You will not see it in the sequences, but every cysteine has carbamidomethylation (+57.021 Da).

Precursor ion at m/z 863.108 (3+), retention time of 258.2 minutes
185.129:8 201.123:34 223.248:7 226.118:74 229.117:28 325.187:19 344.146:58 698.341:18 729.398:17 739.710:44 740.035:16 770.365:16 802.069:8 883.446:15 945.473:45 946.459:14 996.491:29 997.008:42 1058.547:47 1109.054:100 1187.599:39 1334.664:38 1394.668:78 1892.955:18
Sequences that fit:
* ALWPQVTTENLFELTDYAGYKK: good, 90%
Mods: none; Formula: C121H179N27O36; Intensity explained: 63%; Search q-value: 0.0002; Protein: Enoyl-[acyl-carrier-protein] reductase [NADH] (fabV, Q88E33); Neutral mass: 2586.302 Da; Residues whose order the peaks leave open: A1-L2, P4-Q5, T7-L11, T15-D16, Y17-K22
Peak annotations: b2 (185.129), int VT (201.123), int PQ (226.118), int PQV (325.187), y6 (729.398), y19^3+ (739.710), y8 (945.473), y17^2+ (996.491), y9 (1058.547), y19^2+ (1109.054), y10 (1187.599), y11 (1334.664), y16 (1892.955)

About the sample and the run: Sampled organism(s): Pseudomonas putida KT2440. Conditions of this sample: strain: PaW85 (KT2440 isogenic); material: whole cells; genotype: rluA deletion; medium: M9 glucose + casamino acids; time: mid-log phase. Proteolysis: trypsin. Analysis was carried out on LTQ Orbitrap XL.